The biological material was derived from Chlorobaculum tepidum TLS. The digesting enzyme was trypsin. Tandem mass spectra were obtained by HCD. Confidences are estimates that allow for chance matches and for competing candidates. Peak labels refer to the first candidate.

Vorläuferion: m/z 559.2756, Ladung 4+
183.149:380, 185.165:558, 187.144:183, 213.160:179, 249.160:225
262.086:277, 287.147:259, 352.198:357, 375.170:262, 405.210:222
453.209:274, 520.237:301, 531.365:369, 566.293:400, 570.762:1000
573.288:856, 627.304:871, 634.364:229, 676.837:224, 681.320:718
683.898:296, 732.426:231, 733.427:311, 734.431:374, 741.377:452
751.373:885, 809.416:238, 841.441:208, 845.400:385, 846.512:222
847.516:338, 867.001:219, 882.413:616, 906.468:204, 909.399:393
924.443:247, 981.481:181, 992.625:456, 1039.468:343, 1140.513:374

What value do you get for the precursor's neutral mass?
(m/z − 1.00728) × 4 = 2233.073 Da.

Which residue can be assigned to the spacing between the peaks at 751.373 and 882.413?
Gap 131.040: methionine (M), residue mass 131.040.

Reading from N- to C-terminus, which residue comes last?
Arginine (R).

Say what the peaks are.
[(453.209, "y3"), (566.293, "y4"), (681.320, "y5"), (809.416, "y6"), (405.210, "y6++"), (924.443, "y7"), (1039.468, "y8"), (520.237, "y8++"), (1140.513, "y9"), (570.762, "y9++"), (627.304, "y10++"), (676.837, "y11++"), (352.198, "b3"), (751.373, "b8"), (882.413, "b9"), (981.481, "b10"), (187.144, "a2"), (185.165, "int(VI-CO)"), (213.160, "int(VI)")]

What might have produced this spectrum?
#1 TLHVGEGGMVITDDKDIYDR (very strong)

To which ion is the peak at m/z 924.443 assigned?
The identity of the m/z 924.443 peak is y7: the last 7 residues (DKDIYDR), charge 1+.

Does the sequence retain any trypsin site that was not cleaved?
Yes: after K15 (1 in all).